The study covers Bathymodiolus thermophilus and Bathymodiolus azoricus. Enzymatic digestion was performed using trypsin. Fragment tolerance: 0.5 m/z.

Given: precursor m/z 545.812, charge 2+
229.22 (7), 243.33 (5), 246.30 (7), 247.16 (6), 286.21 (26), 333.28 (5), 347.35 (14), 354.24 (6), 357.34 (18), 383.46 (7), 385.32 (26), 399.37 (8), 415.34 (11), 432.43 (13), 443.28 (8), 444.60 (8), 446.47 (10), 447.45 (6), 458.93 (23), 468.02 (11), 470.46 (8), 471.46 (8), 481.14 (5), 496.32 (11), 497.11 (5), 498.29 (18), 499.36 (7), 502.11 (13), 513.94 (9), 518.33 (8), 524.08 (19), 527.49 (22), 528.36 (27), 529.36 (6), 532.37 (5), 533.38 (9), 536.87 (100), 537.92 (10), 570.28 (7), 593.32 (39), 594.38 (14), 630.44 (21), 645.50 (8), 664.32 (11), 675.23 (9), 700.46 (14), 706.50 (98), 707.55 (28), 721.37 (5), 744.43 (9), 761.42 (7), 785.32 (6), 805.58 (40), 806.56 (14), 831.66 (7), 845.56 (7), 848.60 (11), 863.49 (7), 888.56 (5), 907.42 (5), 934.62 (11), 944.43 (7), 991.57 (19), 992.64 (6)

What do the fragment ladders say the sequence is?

The neutral mass is 1089.609 Da for the 2+ precursor at m/z 545.812.

Series: y; read from: C-terminus; start: water plus a proton (19.018):
y2 246.30: +227.28 = a gap that could be A + R, or K/Q + V, or L/I + N
y3 347.35: +101.05 = T
y4 446.47: +99.12 = V
y5 593.32: +146.85 = possibly F, or M(+15.99)
y6 706.50: +113.18 = L/I
y7 805.58: +99.08 = V
y8 934.62: +129.04 = E
y9 991.57: +56.95 = G
Remainder from the last y ion to MH+: 99.05 = V

b ladder from the N-terminus, baseline proton = 1.007:
b? 286.21: +285.20 = a gap that could be E + R, or V + W
b? 385.32: +99.11 = V
b? 498.29: +112.97 = L/I
b? 645.50: +147.21 = possibly F, or M(+15.99)
b? 744.43: +98.93 = V
b? 845.56: +101.13 = T
Gap from the last b ion to MH+ - H2O: 227.05 = a gap that could be A + R, or K/Q + V, or L/I + N

Partial sequence: VGEVL<147.21>VT<227.28>. L stands for leucine or isoleucine, which have the same mass.

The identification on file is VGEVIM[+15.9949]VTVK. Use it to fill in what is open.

M[+15.9949] weighs 147.035, for the gap of 147.21.
VK weighs 227.163, for the gap of 227.28.
Its calculated mass is 1089.610 Da, and the precursor gives 1089.609.

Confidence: 99%
Interpreted peaks:
mz,ion
536.87,precursor-H2O 2+
706.50,y6
805.58,y7
593.32,y5
707.55,y6 isotope
286.21,b3
385.32,b4
991.57,y9
498.29,b5
357.34,a4
347.35,y3
594.38,y5 isotope
806.56,y7 isotope
468.02,y8 2+
496.32,y9 2+
934.62,y8
446.47,y4
744.43,b7
645.50,b6
470.46,a5
499.36,b5 isotope
845.56,b8
246.30,y2
229.22,y2-NH3
992.64,y9 isotope